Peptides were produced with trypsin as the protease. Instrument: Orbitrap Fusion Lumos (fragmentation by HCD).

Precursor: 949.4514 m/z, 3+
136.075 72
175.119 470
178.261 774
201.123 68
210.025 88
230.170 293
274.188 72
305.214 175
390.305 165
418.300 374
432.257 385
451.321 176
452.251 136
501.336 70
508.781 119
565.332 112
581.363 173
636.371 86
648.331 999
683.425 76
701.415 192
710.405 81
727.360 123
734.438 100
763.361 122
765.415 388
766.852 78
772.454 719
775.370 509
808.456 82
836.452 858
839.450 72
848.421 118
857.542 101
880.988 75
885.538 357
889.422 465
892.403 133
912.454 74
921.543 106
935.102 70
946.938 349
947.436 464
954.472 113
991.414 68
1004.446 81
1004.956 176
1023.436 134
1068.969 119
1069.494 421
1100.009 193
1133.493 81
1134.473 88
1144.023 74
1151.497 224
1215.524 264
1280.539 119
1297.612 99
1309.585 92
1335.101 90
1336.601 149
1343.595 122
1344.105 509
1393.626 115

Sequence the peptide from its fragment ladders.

Precursor m/z = 949.4514, charge = 3+, neutral mass = 2845.332 Da.

y series (read from the C-terminus; start 19.018, water plus a proton):
y1 175.119: +156.101 = R
y2 274.188: +99.069 = V
y4 432.257: +158.069 = maybe A + S, or G + T; order not shown
y6 648.331: +216.074 = maybe D + T, or E + S; order not shown
y7 763.361: +115.030 = D
y8 892.403: +129.042 = E
y9 1023.436: +131.033 = M
y10 1151.497: +128.061 = Q
y11 1280.539: +129.042 = E
y12 1393.626: +113.087 = L/I
Step from the final y ion to the whole peptide (MH+): 1452.71 = an open gap

b ladder, starting at 1.007 for a proton, read from the N-terminus:
b1 418.300: +417.293 = L/I with the terminal +304.21
b2 581.363: +163.063 = Y
b3 710.405: +129.042 = E
b4 839.450: +129.045 = E
b5 954.472: +115.022 = D
b6 1069.494: +115.022 = D
b8 1297.612: +228.118 = maybe D + L/I, or E + V; order not shown

From b 1297.612, y 1393.626 and the neutral mass: 156.11 = R

The steps fix [TMTpro]-LYEEDD(228.118 Da)RLEQMED(216.074 Da)(158.069 Da)VR, where a mass stands for residues that they leave open. L = Leu or Ile.

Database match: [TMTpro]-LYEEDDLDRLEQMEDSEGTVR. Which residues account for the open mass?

Gap 228.118 -> LD (228.111)
Gap 216.074 -> SE (216.075)
Gap 158.069 -> GT (158.069)
The peptide's calculated mass is 2845.325 Da.

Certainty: 0.99
Fragment matches: 648.331 y6, 775.370 y13^2+, 175.119 y1, 889.422 y15^2+, 947.436 y16^2+ M+1, 1069.494 b6, 432.257 y4, 418.300 b1, 946.938 y16^2+, 1151.497 y10, 1100.009 b15^2+, 1004.956 y17^2+ M+1, 305.214 whole tag, 581.363 b2, 390.305 a1, 1336.601 b20^2+, 1023.436 y9, 892.403 y8, 727.360 b9^2+, 763.361 y7, 1068.969 y18^2+, 1280.539 y11, 848.421 b11^2+, 1393.626 y12, 954.472 b5, 1297.612 b8, 1134.473 y10-NH3, 1004.446 y17^2+, 1133.493 y19^2+, 710.405 b3, 766.852 y13-NH3^2+, 912.454 b12^2+, 136.075 imm Y, 839.450 b4, 274.188 y2, 201.123 int TV